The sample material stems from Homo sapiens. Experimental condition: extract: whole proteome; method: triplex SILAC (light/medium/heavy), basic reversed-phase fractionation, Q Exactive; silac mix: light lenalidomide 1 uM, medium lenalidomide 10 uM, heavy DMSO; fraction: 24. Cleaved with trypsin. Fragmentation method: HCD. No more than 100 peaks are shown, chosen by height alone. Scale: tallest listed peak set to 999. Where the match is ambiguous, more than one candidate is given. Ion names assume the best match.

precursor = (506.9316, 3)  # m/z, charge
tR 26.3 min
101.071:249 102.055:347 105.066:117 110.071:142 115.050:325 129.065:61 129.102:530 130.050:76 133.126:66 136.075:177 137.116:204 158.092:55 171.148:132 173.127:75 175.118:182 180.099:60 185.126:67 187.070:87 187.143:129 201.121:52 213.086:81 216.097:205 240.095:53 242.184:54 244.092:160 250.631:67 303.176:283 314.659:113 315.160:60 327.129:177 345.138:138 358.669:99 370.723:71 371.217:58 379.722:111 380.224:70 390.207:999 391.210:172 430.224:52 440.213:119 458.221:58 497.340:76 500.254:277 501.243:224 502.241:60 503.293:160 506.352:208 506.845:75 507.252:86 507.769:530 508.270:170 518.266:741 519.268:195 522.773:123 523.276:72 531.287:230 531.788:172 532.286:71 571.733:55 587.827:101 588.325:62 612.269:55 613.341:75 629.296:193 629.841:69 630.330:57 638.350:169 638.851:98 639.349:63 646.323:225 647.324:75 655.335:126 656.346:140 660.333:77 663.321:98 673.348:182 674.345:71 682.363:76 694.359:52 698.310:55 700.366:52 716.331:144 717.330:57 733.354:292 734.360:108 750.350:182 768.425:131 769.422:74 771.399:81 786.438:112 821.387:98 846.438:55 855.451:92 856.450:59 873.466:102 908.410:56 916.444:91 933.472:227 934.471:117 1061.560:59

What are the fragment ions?
y1 +R 175.12 | y3 +GA 303.18 | y4 +S 390.21 | y5 +Q 518.27 | y6 +Q 646.32 | y7 +S 733.35 | y8 +I 846.44 | y9 +S 933.47 | y10 +K 1061.56 | y10++ 531.29 | y11++ +I 587.83 | y12++ +T 638.35 | b2 +GG 115.05 | b3 +E 244.09 | b4 +T 345.14 | b5 +I 458.22 | b7 +KS 673.35 | b8 +I 786.44 | b9 +S 873.47 | y1-NH3 158.09 | y5-H2O 500.25 | y5-NH3 501.24 | y5-H2O++ 250.63 | y6-NH3 629.30 | y6-H2O++ 314.66 | y7-NH3 716.33 | y7-NH3++ 358.67 | y9-NH3 916.44 | y10-NH3++ 522.77 | y12-NH3++ 629.84 | y13-NH3++ 694.36 | b4-H2O 327.13 | b5-H2O 440.21 | b7-H2O 655.34 | b8-H2O 768.43 | b9-H2O 855.45 | a3 216.10 | a5 430.22 | int. GA 129.07 | int. SI-CO 173.13 | int. GE 187.07 | int. SI 201.12 | int. IK 242.18 | imm. Q 101.07 | imm. E 102.06 | y6-H2O++ 13C 315.16 | y4 13C 391.21 | y5 13C 519.27 | y10-NH3++ 13C 523.28 | y10++ 13C 531.79 | y10++ 13C2 532.29 | y11++ 13C 588.33 | y12++ 13C 638.85 | y12++ 13C2 639.35 | y6 13C 647.32 | y7-NH3 13C 717.33 | y7 13C 734.36 | b8-H2O 13C 769.42 | b9-H2O 13C 856.45 | y9 13C 934.47

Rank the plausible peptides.
#1 GGETIKSISQQSGAR, probability 0.99

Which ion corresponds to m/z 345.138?
The m/z 345.138 peak is b4, meaning the first 4 residues (GGET), charge 1+.

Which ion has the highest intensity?
Peak at m/z 390.207, assigned y4: the last 4 residues (SGAR), charge 1+.

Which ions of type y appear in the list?
y1, y3, y4, y5, y6, y7, y8, y9, y10, y11 and y12.